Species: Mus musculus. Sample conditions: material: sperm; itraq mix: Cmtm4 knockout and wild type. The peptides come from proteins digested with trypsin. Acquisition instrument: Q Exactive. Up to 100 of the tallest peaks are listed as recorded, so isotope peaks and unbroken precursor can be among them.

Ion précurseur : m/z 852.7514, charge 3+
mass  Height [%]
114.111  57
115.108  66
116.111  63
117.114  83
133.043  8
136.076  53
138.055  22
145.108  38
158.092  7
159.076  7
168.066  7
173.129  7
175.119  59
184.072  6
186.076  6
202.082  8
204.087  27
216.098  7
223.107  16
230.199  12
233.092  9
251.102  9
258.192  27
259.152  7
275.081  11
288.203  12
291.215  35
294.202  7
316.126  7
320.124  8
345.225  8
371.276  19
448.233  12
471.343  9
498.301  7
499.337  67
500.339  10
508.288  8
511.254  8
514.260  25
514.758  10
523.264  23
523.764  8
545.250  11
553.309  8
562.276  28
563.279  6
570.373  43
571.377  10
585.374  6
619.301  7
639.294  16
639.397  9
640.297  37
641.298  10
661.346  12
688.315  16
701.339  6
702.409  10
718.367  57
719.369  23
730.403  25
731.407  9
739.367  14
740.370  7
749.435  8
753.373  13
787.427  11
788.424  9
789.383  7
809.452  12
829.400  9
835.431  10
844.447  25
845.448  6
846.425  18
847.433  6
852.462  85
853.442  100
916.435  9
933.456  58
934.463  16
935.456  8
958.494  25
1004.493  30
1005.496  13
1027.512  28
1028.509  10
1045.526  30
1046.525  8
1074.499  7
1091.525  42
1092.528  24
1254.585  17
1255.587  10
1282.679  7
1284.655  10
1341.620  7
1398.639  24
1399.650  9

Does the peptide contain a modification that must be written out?
Yes. Present: an iTRAQ 4-plex tag on the N-terminus, carbamidomethylation on C5 and carbamidomethylation on C21.

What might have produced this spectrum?
#1 [+144.1021]-ILQAC[+57.0215]GGNSLGSYSASQGVNC[+57.0215]IR, 0.99

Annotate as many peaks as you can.
reporter (114.111), reporter (115.108), reporter (116.111), reporter (117.114), imm C(cam) (133.043), imm Y (136.076), cleaved tag (145.108), y1-NH3 (158.092), int SA (159.076), y1 (175.119), int NS-H2O (184.072), int NS (202.082), int SQ (216.098), int SY-CO (223.107), a1 (230.199), int SY-H2O (233.092), int SY (251.102), b1 (258.192), int NC[+57.0215] (275.081), y2 (288.203), int GGNS (316.126), b2 (371.276), y3 (448.233), a3 (471.343), b3 (499.337), b3 isotope (500.339), y4-NH3 (545.250), y4 (562.276), y4 isotope (563.279), b4 (570.373), b4 isotope (571.377), y5 (661.346), y6-NH3 (701.339), a5 (702.409), y6 (718.367), y6 isotope (719.369), b5 (730.403), b5 isotope (731.407), b6 (787.427), b6 isotope (788.424), y7-NH3 (829.400), b7 (844.447), b7 isotope (845.448), y7 (846.425), y7 isotope (847.433), y8-NH3 (916.435), y8 (933.456), y8 isotope (934.463), b8 (958.494), y9 (1004.493), y9 isotope (1005.496), b9-H2O (1027.512), b9-H2O isotope (1028.509), b9 (1045.526), b9 isotope (1046.525), y10-NH3 (1074.499), y10 (1091.525), y10 isotope (1092.528), y11 (1254.585), y11 isotope (1255.587), b12-H2O (1284.655), y12 (1341.620), y13 (1398.639), y13 isotope (1399.650)

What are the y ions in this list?
y1, y2, y3, y4, y5, y6, y7, y8, y9, y10, y11, y12 and y13.

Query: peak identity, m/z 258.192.
The annotation at m/z 258.192 is b1, which stands for the first residue (I), charge 1+.

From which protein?
Alanine aminotransferase 2 (Gpt2, Q8BGT5), residues 138 to 160.